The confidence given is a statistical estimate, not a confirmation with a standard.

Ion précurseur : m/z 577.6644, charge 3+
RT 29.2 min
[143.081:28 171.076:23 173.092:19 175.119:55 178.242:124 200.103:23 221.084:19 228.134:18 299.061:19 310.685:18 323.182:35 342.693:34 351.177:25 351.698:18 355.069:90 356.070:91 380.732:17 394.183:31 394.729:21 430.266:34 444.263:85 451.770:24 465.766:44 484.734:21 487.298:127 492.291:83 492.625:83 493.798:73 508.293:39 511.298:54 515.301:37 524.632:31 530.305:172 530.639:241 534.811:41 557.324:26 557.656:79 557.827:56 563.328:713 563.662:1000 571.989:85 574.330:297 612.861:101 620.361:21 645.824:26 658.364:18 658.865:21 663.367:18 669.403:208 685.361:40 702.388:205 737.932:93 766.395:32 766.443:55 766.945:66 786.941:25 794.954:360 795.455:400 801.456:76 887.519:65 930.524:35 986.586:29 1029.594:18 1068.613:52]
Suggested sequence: (carb)-VGGHLRPGIVQSGGVVR, 0.75
Fragment assignments:
m/z 143.081: b_1
m/z 175.119: y_1
m/z 200.103: b_2
m/z 323.182: b_6-H2O^2
m/z 342.693: y_7-H2O^2
m/z 351.698: y_7^2
m/z 394.183: b_4
m/z 465.766: b_9^2
m/z 487.298: y_5
m/z 492.291: y_14^3
m/z 492.625: y_14^3 isotope
m/z 511.298: y_15^3
m/z 515.301: b_10^2
m/z 530.305: y_16^3
m/z 530.639: y_16^3 isotope
m/z 534.811: y_11^2
m/z 571.989: precursor-NH3^3
m/z 574.330: y_6
m/z 612.861: y_12^2
m/z 663.367: b_6
m/z 669.403: y_13^2
m/z 685.361: y_7-NH3
m/z 702.388: y_7
m/z 737.932: y_14^2
m/z 766.443: y_15^2
m/z 766.945: y_15^2 isotope
m/z 794.954: y_16^2
m/z 795.455: y_16^2 isotope
m/z 801.456: y_8
m/z 930.524: b_9
m/z 1029.594: b_10
m/z 1068.613: y_11

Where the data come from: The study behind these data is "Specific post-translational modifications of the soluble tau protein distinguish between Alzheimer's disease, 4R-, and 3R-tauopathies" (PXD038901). This one is from Homo sapiens. Sample details: material: post mortem brain cortex. Enzyme used for proteolysis: trypsin. Fragmentation by HCD; spectra measured on Orbitrap Fusion Lumos.